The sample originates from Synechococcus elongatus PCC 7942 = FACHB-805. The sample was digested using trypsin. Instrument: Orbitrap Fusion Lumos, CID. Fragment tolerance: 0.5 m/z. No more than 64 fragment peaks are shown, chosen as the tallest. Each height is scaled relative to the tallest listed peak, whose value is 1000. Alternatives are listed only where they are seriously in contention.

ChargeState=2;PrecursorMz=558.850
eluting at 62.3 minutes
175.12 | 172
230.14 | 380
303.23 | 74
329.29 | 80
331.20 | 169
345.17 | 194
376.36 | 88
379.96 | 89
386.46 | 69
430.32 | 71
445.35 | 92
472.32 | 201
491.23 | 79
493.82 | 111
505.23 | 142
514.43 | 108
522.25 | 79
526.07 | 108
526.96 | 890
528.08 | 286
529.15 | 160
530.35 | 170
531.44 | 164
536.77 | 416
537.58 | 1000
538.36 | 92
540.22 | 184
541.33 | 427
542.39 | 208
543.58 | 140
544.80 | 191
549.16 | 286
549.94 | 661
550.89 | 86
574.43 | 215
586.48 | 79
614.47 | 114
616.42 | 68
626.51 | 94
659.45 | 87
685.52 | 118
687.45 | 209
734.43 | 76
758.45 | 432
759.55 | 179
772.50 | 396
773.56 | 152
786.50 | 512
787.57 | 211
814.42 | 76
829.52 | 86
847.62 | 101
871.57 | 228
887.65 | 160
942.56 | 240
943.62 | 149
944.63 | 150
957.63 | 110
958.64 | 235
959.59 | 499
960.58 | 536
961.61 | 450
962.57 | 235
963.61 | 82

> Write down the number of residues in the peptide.
It contains 9 residues.

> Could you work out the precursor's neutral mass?
1115.685 Da, which is the difference m/z − 1.00728 multiplied by 2.

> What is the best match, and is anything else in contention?
[TMT6plex]-TTAAIALAR - 0.99

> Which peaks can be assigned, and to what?
549.94 -> p-H2O 2+; 786.50 -> y8; 758.45 -> b6; 942.56 -> b8; 871.57 -> b7; 574.43 -> b4; 787.57 -> y8 13C; 687.45 -> b5; 759.55 -> b6 13C; 175.12 -> y1; 331.20 -> b1; 943.62 -> b8 13C; 685.52 -> y7; 614.47 -> y6; 659.45 -> a5; 303.23 -> a1; 430.32 -> y4

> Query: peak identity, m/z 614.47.
m/z 614.47: y6, the last 6 residues (AIALAR), charge 1+.

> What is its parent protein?
Probable anion transporting ATPase (Synpcc7942_2085, Q31LF4), residues 16 to 24.

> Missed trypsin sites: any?
Count: 0.

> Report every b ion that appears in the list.
b1, b4, b5, b6, b7 and b8.